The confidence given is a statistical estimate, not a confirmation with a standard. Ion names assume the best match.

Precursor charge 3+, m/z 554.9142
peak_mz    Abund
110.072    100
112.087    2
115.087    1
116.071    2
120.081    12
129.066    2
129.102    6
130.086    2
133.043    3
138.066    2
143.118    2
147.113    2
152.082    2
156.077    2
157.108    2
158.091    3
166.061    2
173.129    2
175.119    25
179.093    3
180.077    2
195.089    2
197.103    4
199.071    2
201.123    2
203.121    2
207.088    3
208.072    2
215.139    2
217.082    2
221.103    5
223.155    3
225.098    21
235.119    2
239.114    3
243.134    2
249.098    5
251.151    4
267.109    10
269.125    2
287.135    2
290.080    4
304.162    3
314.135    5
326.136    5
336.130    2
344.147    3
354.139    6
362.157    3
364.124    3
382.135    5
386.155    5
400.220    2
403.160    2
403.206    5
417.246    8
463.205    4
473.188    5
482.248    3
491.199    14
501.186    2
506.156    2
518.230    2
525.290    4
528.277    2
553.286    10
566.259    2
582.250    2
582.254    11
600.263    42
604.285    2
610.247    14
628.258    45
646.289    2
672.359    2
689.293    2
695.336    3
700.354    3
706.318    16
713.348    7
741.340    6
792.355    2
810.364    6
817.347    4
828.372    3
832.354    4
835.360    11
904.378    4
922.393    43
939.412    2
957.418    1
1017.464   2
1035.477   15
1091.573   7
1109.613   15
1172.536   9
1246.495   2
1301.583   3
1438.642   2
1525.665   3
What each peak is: [(175.119, "y1+"), (304.162, "y2+"), (417.246, "y3+"), (706.318, "y5+"), (835.360, "y6+"), (922.393, "y7+"), (1035.477, "y8+"), (1172.536, "y9+"), (1301.583, "y10+"), (1438.642, "y11+"), (1525.665, "y12+"), (225.098, "b2+"), (362.157, "b3+"), (491.199, "b4+"), (628.258, "b5+"), (741.340, "b6+"), (828.372, "b7+"), (957.418, "b8+"), (1246.495, "b10+"), (157.108, "y1-H2O+"), (158.091, "y1-NH3+"), (287.135, "y2-NH3+"), (400.220, "y3-NH3+"), (528.277, "y4-H2O+"), (689.293, "y5-NH3+"), (817.347, "y6-H2O+"), (904.378, "y7-H2O+"), (1017.464, "y8-H2O+"), (207.088, "b2-H2O+"), (344.147, "b3-H2O+"), (473.188, "b4-H2O+"), (610.247, "b5-H2O+"), (810.364, "b7-H2O+"), (939.412, "b8-H2O+"), (197.103, "a2+"), (463.205, "a4+"), (600.263, "a5+"), (713.348, "a6+"), (173.129, "LS-CO internal"), (199.071, "SE-H2O internal"), (201.123, "LS internal"), (215.139, "EL-CO internal"), (217.082, "SE internal"), (223.155, "HL-CO internal"), (239.114, "HE-CO internal"), (243.134, "EL internal"), (249.098, "HE-H2O internal"), (251.151, "HL internal"), (267.109, "HE internal"), (290.080, "EC[Carbamidomethyl] internal"), (336.130, "SHE-H2O internal"), (354.139, "SHE internal"), (506.156, "SEC[Carbamidomethyl]E internal"), (110.072, "H immonium"), (112.087, "R-NH3 immonium"), (133.043, "C(cam) immonium")]
Proposed sequence: HSHEHLSEC[Carbamidomethyl]ELER (near certain)
Modified residues: carbamidomethylation on C9; Formula: C67H103N23O25S; Calculated monoisotopic mass: 1661.7216 Da; Mass error: -0.5 ppm; Bonds covered: 11 of 12; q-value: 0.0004; Neutral mass: 1661.721 Da; Stretches of unproven order: C9-E10

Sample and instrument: The study covers Spodoptera frugiperda and Trichoplusia ni. Sample conditions: strain: Sf21; material: cells; extract: tryptic peptides, high pH reversed-phase prefractionated; method: MaxQuant Andromeda peak list, HCD FTMS. Enzymatic digestion was performed using trypsin. These are deconvoluted peaks, so an ion of higher charge, the precursor included, can appear at its 1+ m/z.